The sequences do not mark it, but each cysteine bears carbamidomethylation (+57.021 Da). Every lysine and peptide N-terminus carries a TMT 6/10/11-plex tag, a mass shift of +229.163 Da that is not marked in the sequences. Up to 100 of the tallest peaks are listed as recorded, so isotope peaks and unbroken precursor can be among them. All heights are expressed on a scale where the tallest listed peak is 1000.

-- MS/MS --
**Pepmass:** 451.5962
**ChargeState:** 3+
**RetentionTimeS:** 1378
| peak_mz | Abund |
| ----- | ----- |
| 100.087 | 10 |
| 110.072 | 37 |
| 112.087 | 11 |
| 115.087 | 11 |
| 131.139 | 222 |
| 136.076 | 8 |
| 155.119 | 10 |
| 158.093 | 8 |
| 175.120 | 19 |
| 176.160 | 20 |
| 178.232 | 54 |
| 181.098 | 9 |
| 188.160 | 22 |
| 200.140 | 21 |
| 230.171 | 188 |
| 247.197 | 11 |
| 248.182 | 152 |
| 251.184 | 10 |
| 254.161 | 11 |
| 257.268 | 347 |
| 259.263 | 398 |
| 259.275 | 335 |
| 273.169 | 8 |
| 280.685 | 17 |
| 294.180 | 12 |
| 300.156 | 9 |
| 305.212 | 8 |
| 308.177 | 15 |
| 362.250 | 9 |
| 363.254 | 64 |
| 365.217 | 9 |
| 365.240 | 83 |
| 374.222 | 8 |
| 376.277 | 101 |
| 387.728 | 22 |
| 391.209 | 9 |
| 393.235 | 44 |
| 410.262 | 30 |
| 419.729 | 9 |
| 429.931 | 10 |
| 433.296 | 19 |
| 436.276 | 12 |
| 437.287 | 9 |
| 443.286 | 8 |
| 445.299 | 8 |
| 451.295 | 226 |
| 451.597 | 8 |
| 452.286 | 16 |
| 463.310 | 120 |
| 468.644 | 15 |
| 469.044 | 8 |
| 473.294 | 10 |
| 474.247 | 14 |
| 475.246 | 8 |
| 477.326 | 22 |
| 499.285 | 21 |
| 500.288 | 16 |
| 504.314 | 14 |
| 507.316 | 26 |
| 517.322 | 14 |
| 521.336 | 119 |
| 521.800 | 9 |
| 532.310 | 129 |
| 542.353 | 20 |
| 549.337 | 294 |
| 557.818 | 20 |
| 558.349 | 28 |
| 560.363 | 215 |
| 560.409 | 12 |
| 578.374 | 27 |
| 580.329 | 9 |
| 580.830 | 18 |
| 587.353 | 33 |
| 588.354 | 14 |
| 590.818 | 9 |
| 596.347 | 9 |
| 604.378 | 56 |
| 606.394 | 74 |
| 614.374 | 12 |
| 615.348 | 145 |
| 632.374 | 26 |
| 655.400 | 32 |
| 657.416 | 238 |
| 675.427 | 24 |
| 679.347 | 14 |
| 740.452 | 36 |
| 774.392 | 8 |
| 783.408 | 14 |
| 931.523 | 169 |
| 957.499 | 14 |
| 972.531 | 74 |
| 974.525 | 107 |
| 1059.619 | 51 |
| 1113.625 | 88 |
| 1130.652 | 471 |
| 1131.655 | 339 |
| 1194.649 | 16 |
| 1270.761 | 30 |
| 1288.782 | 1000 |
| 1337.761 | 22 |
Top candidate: YRM(ox)PPSK - 99%
Theoretical neutral mass: 1351.7688 Da
Error: -1.5 ppm
Matched intensity: 27%
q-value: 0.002
Protein match: Protein-glutamine gamma-glutamyltransferase (tgl, P40746)
Residues: 94-100
Precursor neutral mass: 1351.767 Da
Order not fixed by the main ion series: none
Identified fragments: 112.087: R-17 immonium | 131.139: reporter ion | 136.076: Y immonium | 230.171: tag ion | 280.685: y3(2+) | 365.240: a1 | 376.277: y1 | 393.235: b1 | 445.299: y2-18 | 451.597: parent(3+) | 463.310: y2 | 521.336: a2 | 532.310: b2-17 | 542.353: y3-18 | 549.337: b2 | 560.363: y3 | 632.374: b3-64 | 657.416: y4 | 679.347: b3-17 | 740.452: y5-64

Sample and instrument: Taxon: Bacillus subtilis PY79. The study asks how metabolic differentiation during sporulation, which depends on the mdfA (yjbA) gene, affects the proteome of mature Bacillus subtilis spores. Wild-type and mdfA deletion spores were labelled with two TMT10plex tags (129C and 130N), combined, and split into eight high-pH reversed-phase fractions. Sample conditions: strain: PY79; material: mature spores; extract: high pH reversed-phase peptide fraction; fraction: 7. Peptides were generated by digestion with trypsin. These spectra were measured on Orbitrap Fusion.